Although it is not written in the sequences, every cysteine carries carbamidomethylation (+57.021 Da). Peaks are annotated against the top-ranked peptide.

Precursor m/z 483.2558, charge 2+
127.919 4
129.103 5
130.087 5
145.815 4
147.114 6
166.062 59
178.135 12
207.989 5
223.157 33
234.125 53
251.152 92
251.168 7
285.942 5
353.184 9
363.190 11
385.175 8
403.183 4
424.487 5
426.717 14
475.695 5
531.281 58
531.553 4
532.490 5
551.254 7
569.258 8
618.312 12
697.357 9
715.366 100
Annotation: y_1-H2O = 129.103, y_1-NH3 = 130.087, y_1 = 147.114, a_2 = 223.157, b_2 = 251.152, int(PSPA) = 353.184, y_3 = 363.190, int(PASE) = 385.175, y_8++ = 426.717, y_5 = 531.281, int(PSPASE) = 569.258, y_6 = 618.312, y_7-H2O = 697.357, y_7 = 715.366
Peptide candidates:
- LHPSPASEK 99%
Modifications: none
Chemical formula: C42H68N12O14
Precursor error: -0.8 ppm
Backbone bonds with an ion: 6 of 8
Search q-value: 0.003
Protein's organism: Trichoplusia ni
Observed mass: 964.497 Da

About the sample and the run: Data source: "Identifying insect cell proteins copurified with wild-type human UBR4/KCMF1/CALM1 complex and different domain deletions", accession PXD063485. The sample derives from Trichoplusia ni. Experimental condition: strain: High Five cells; material: purified recombinant human UBR4/KCMF1/CALM1 complex with copurified insect proteins; extract: HisTrap affinity and size-exclusion purification. Digested with trypsin. Instrument: Orbitrap Exploris 480, HCD.